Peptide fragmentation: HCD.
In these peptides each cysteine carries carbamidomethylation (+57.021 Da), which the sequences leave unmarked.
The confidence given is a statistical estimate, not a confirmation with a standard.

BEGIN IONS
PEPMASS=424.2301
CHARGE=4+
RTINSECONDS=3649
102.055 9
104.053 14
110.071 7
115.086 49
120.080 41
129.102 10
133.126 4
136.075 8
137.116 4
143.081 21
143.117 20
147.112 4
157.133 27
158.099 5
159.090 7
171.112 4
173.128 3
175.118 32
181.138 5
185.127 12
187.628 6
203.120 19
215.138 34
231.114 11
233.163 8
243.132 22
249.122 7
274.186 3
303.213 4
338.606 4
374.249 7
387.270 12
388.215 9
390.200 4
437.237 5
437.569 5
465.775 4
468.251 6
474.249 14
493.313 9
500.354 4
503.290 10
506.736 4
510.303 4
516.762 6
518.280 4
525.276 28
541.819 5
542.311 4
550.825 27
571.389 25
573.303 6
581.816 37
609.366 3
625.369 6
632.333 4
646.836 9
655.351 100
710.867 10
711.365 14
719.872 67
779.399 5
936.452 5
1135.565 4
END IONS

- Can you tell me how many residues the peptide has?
  Its length is 14 residues.

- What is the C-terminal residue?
  Arginine (R).

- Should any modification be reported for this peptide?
  The answer is no.

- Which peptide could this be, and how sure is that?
  - AALEFLNRFEEAKR, 0.99

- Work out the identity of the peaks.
  y1 +R (175.118), y2 +K (303.213), y3 +A (374.249), y3++ (187.628), y4 +E (503.290), y5 +E (632.333), y6 +F (779.399), y6++ (390.200), y7++ +R (468.251), y8++ +N (525.276), y9++ +L (581.816), y9+++ (388.215), y10++ +F (655.351), y10+++ (437.237), y11++ +E (719.872), b2 +AA (143.081), y8-NH3++ (516.762), y9-NH3++ (573.303), y10-NH3++ (646.836), y11-H2O++ (710.867), y11-NH3++ (711.365), a2 (115.086), int(AL-CO) (157.133), int(AL) (185.127), int(LE-CO) (215.138), int(LE) (243.132), Imm-E (102.055), Imm-F (120.080), y10+++ M+1 (437.569)

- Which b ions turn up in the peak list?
  b2.

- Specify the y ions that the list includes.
  y1, y2, y3, y4, y5, y6, y7, y8, y9, y10 and y11.

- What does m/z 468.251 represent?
  The signal at m/z 468.251 is annotated y7++: the last 7 residues (RFEEAKR), charge 2+.